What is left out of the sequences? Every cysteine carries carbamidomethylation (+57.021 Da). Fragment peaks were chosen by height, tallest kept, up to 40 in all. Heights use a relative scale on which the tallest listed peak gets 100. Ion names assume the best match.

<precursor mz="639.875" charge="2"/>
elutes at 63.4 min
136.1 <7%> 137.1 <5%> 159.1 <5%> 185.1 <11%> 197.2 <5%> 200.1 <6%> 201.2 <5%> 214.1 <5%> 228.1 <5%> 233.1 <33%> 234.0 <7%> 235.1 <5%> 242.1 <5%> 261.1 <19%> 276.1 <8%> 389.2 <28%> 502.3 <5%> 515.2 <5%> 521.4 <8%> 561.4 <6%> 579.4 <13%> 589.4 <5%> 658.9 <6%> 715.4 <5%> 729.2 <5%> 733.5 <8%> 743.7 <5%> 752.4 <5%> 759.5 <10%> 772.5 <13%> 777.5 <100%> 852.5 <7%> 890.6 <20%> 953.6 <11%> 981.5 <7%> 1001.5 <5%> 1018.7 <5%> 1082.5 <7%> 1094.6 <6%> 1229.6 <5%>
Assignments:
185.1  y1
579.4  y5
777.5  y7
890.6  y8
1018.7  y9
261.1  b2
389.2  b3
502.3  b4
1094.6  b10
561.4  y5-H2O
759.5  y7-H2O
1001.5  y9-NH3
233.1  a2
Candidates, best first: {"LFQLPTPPLSR(+10)": "99%"}
Monoisotopic mass: 1277.7371 Da | Intensity explained: 60% | Cleavages seen: 5 of 10 | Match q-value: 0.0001 | Protein: Choline/ethanolaminephosphotransferase 1 (CEPT1, Q9Y6K0) | Position in protein: 35-45 | Taxon: Homo sapiens | Observed mass: 1277.735 Da | Residues the ladder does not order: L1-F2, P5-T6, P7-S10

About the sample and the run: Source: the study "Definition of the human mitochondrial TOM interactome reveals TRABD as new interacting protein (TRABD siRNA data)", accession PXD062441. This one is from Homo sapiens. Digestion: trypsin. The mass spectrometer used was Orbitrap Ascend, with HCD as the fragmentation method. Fragment tolerance: 0.5 m/z.